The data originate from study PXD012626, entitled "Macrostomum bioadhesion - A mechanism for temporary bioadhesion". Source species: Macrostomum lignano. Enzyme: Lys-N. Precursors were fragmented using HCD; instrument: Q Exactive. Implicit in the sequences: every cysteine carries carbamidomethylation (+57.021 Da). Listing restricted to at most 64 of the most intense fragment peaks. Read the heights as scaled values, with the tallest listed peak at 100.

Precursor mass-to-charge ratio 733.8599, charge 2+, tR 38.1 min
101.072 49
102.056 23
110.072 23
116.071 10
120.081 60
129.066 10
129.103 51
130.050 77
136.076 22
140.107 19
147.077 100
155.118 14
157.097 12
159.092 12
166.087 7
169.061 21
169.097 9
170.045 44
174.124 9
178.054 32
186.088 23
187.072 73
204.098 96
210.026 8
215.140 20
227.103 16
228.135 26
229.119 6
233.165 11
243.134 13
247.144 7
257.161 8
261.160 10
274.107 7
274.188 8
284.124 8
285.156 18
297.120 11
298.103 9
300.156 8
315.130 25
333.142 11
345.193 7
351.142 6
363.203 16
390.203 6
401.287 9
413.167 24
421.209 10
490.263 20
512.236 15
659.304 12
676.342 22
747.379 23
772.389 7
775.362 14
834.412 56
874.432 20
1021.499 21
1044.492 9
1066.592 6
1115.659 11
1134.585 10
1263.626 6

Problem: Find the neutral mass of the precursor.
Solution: (m/z − 1.00728) × 2 = 1465.705 Da.

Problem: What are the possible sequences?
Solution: KYAPEGEVFLEGQ
How sure: probable, 90%

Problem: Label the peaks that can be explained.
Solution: imm. Q (101.072), imm. E (102.056), imm. F (120.081), y1-H2O (129.066), y1-NH3 (130.050), imm. Y (136.076), y1 (147.077), int(AP) (169.097), y2-H2O (186.088), y2-NH3 (187.072), y2 (204.098), int(LE-CO) (215.140), int(PE) (227.103), int(EV) (229.119), int(FL-CO) (233.165), int(LE) (243.134), int(VF) (247.144), int(FL) (261.160), int(PEG) (284.124), int(LEG) (300.156), y3-H2O (315.130), y3 (333.142), b3-H2O (345.193), b3 (363.203), int(FLE) (390.203), int(PEGE) (413.167), int(PEGEV) (512.236), int(PEGEVF) (659.304), b7 (775.362), b8 (874.432), b9 (1021.499), b10 (1134.585), b11 (1263.626)

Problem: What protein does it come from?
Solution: Calcium-transporting ATPase (A0A1I8HT55), residues 423 to 435 (not unique: other genes encoding it, 6).

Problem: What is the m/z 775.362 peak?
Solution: The identity of the m/z 775.362 peak is b7: the first 7 residues (KYAPEGE), charge 1+.

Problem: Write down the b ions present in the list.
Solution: b3, b7, b8, b9, b10 and b11.